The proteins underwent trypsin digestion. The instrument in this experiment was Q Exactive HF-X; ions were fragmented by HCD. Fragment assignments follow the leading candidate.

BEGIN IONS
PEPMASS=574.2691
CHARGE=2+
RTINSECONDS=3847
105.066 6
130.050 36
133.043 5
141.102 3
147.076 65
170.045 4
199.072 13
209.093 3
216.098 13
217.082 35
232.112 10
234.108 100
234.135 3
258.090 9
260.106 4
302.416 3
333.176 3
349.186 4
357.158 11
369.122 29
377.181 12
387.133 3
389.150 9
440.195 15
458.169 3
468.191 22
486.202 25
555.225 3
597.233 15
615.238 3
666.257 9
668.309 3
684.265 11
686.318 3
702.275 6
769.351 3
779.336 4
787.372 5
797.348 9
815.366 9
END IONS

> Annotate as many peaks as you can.
- y1, 147.076
- y2, 234.108
- y3, 333.176
- b3, 387.133
- b4, 486.202
- b5, 615.238
- b6, 702.275
- b7, 815.366
- y1-NH3, 130.050
- y2-H2O, 216.098
- y2-NH3, 217.082
- b2-H2O, 209.093
- b3-H2O, 369.122
- b4-H2O, 468.191
- b5-H2O, 597.233
- b6-H2O, 684.265
- b7-H2O, 797.348
- internal C(+57.02)V-CO, 232.112
- internal PC(+57.02), 258.090
- internal C(+57.02)V, 260.106
- internal PC(+57.02)V, 357.158
- internal C(+57.02)VE, 389.150
- internal PC(+57.02)VESL, 686.318
- C(cam) immonium, 133.043

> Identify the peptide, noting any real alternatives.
{"EPC(+57.02)VESLVSQ": 0.99}

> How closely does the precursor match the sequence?
The computed m/z is 574.2686; the error is therefore +0.8 ppm.

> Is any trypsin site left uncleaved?
Count: 0.

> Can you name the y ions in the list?
y1, y2 and y3.

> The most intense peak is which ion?
The peak at m/z 234.108 is assigned to y2, which represents the last 2 residues (SQ), charge 1+.